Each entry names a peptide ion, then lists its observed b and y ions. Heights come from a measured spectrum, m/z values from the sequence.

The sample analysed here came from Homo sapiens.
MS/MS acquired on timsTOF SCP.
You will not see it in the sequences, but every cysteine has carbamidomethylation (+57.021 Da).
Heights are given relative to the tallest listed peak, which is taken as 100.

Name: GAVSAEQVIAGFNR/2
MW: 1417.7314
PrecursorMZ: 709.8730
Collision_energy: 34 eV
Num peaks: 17
289.162 35 y2
315.166 59 b4
386.203 54 b5
436.230 52 y3
493.252 49 y4
515.246 45 b6
564.289 64 y5
643.305 46 b7
677.373 54 y6
742.373 55 b8
776.441 100 y7
855.457 38 b9
904.500 41 y8
926.494 20 b10
1033.542 22 y9
1104.580 30 y10
1191.612 53 y11

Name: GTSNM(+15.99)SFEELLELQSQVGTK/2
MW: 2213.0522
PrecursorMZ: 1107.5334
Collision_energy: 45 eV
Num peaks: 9
594.219 100 b6
619.341 96 y6
741.287 85 b7
747.400 95 y7
860.484 79 y8
870.330 68 b8
989.526 72 y9
1112.456 65 b10
1473.780 66 y13

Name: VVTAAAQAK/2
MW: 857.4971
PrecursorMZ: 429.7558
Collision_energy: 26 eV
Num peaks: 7
346.208 74 y3
371.229 64 b4
417.246 96 y4
488.283 70 y5
559.320 24 y6
660.367 100 y7
759.436 64 y8

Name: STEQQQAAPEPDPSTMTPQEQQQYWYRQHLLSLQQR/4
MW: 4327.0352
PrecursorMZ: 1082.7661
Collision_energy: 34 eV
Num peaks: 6
446.188 67 b4
574.247 52 b5
744.436 100 y6
773.342 37 b7
844.380 44 b8
1265.141 42 y19^2+

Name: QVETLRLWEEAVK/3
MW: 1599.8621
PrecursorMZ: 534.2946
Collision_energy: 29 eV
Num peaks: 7
246.181 67 y2
317.218 54 y3
357.177 53 b3
446.261 42 y4
515.788 100 y8^2+
622.854 89 y10^2+
687.375 64 y11^2+

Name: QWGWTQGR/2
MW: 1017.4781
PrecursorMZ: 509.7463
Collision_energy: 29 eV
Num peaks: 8
232.140 45 y2
315.145 24 b2
360.199 38 y3
372.167 24 b3
461.247 100 y4
647.326 11 y5
704.347 37 y6
890.427 42 y7

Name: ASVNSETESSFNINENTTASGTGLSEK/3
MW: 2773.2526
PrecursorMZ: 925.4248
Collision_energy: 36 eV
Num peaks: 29
363.187 50 y3
372.188 46 b4
459.220 51 b5
475.743 65 y10^2+
476.271 53 y4
526.267 93 y11^2+
533.293 65 y5
583.288 31 y12^2+
588.262 42 b6
634.341 51 y6
689.310 32 b7
691.362 41 y7
704.831 43 y14^2+
761.373 15 y15^2+
778.394 83 y8
818.353 12 b8
818.395 100 y16^2+
849.431 40 y9
891.929 53 y17^2+
905.385 33 b9
935.445 64 y18^2+
950.479 56 y10
978.961 88 y19^2+
992.417 43 b10
1051.527 41 y11
1094.006 78 y21^2+
1165.570 35 y12
1253.528 12 b12
1366.612 38 b13

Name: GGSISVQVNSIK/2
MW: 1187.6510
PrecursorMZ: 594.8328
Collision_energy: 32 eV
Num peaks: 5
461.272 36 y4
501.267 100 b6
560.340 65 y5
688.399 28 y6
874.499 46 y8

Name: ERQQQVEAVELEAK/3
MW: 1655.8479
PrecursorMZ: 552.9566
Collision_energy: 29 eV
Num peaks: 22
271.638 62 b4^2+
335.667 100 b5^2+
344.697 49 y6^2+
347.193 32 y3
385.201 78 b6^2+
414.210 29 b3
444.737 19 y8^2+
449.723 57 b7^2+
460.277 36 y4
542.268 56 b4
589.319 61 y5
670.327 42 b5
686.359 35 y12^2+
688.388 76 y6
759.425 78 y7
764.410 48 y13^2+
769.395 40 b6
888.467 86 y8
898.438 28 b7
969.475 44 b8
987.536 54 y9
1068.543 16 b9

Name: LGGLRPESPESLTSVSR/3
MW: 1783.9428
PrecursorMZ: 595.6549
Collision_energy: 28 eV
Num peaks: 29
262.151 11 y2
275.153 31 y5^2+
361.219 18 y3
362.211 15 b7^2+
405.727 19 b8^2+
448.251 48 y4
454.253 20 b9^2+
488.259 65 y9^2+
497.319 11 b5
518.775 79 b10^2+
549.299 100 y5
562.291 33 b11^2+
596.296 9 y11^2+
618.833 28 b12^2+
644.823 23 y12^2+
662.383 26 y6
669.357 20 b13^2+
722.873 24 y13^2+
723.415 12 b7
749.415 29 y7
807.926 17 y15^2+
810.447 39 b8
836.437 22 y16^2+
878.458 11 y8
975.511 21 y9
1036.542 14 b10
1062.543 13 y10
1123.574 15 b11
1236.658 15 b12

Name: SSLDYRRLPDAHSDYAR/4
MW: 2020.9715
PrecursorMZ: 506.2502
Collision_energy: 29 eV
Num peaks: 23
246.156 12 y2
374.672 13 y6^2+
403.182 10 b4
409.219 18 y3
410.191 29 y7^2+
439.728 14 b7^2+
496.270 14 b8^2+
516.231 10 y9^2+
524.246 34 y4
544.796 15 b9^2+
572.773 10 y10^2+
602.309 100 b10^2+
611.278 43 y5
637.828 27 b11^2+
706.357 11 b12^2+
722.347 7 b6
748.337 8 y6
749.873 11 b13^2+
807.387 10 b14^2+
819.374 10 y7
878.448 9 b7
1031.454 7 y9
1203.612 8 b10

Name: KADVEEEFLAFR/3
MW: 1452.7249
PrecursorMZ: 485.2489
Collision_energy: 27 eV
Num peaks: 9
315.166 69 b3
322.187 42 y2
393.224 100 y3
414.235 33 b4
506.309 80 y4
543.277 43 b5
653.377 46 y5
672.320 56 b6
801.362 39 b7

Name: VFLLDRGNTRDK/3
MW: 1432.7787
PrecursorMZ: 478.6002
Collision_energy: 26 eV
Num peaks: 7
481.244 35 y8^2+
519.289 9 y4
537.786 26 y9^2+
586.830 14 b10^2+
594.328 100 y10^2+
667.862 45 y11^2+
690.353 7 y6